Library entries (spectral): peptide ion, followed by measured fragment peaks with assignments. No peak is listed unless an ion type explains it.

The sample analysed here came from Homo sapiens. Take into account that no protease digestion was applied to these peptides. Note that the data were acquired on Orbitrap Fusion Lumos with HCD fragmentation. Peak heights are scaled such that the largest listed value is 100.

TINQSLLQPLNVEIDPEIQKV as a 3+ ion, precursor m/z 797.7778
183.149 35 int(PL-CO)
187.144 31 a2
201.123 13 int(SL)
211.144 12 int(PL)
215.139 31 b2
227.103 19 int(PE)
228.134 13 int(IN)
229.118 34 int(VE)
242.150 19 int(LQ)
243.109 19 int(NQ)
246.181 14 y2
325.186 34 int(PLN)
329.182 14 b3
342.129 11 int(DPE)
374.239 14 y3
424.255 13 int(PLNV)
443.225 10 int(INQS)
457.239 14 b4
468.245 19 int(PEIQ)
487.323 19 y4
553.297 16 int(PLNVE)
596.342 14 int(PEIQK)
639.344 22 b6-H2O
713.419 100 y6
752.436 18 b7-H2O
770.446 13 b7
828.450 39 y7
898.499 32 b8
941.534 36 y8
1070.575 51 y9
1169.635 14 y10
1283.681 41 y11
1493.819 20 y13
Assignment confidence: very strong

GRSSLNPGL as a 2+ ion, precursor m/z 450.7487
127.087 2 int(PG-CO)
132.102 3 y1
155.082 12 int(PG)
186.087 5 b4-NH3++
189.123 2 y2
197.103 1 b2-NH3
214.130 1 b2
286.176 42 y3
299.651 2 b6-NH3++
308.164 2 b6++
356.690 3 b7++
376.688 5 b8-NH3++
385.201 2 b8++
388.193 2 b4
442.235 5 parent-NH3++
473.283 5 a5
501.278 9 b5
587.326 13 a6
597.309 1 b6-H2O
598.294 8 b6-NH3
615.321 100 b6
741.401 3 a8
752.368 1 b8-NH3
769.395 12 b8
Assignment confidence: very strong